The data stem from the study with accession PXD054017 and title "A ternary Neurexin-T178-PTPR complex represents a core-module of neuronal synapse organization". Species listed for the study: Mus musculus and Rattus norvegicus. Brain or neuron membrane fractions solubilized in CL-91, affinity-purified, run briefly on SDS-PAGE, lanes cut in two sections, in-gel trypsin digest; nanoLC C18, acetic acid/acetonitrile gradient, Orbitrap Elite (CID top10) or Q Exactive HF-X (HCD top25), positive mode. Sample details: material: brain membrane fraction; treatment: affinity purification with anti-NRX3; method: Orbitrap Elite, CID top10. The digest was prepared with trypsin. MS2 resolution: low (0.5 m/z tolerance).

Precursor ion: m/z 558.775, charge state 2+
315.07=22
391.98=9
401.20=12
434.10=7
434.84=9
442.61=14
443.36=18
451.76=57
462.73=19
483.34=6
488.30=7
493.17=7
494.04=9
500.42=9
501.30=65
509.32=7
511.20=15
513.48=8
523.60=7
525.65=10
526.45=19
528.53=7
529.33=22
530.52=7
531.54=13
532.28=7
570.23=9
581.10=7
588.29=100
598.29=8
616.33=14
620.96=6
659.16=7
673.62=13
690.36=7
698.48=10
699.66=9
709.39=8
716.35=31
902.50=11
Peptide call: VDWQSPAGTR - secure
Mods: none | Theoretical neutral mass: 1115.5360 Da | Bonds covered: 5 of 9 | Precursor neutral mass: 1115.535 Da
Fragment ions:
m/z 588.29: y6
m/z 501.30: y5
m/z 451.76: y8^2
m/z 716.35: y7
m/z 529.33: b4
m/z 511.20: b4-18
m/z 616.33: b5
m/z 401.20: b3
m/z 902.50: y8
m/z 500.42: y9-18^2
m/z 598.29: b5-18
m/z 530.52: b4 iso1
m/z 509.32: y9^2
m/z 483.34: y5-18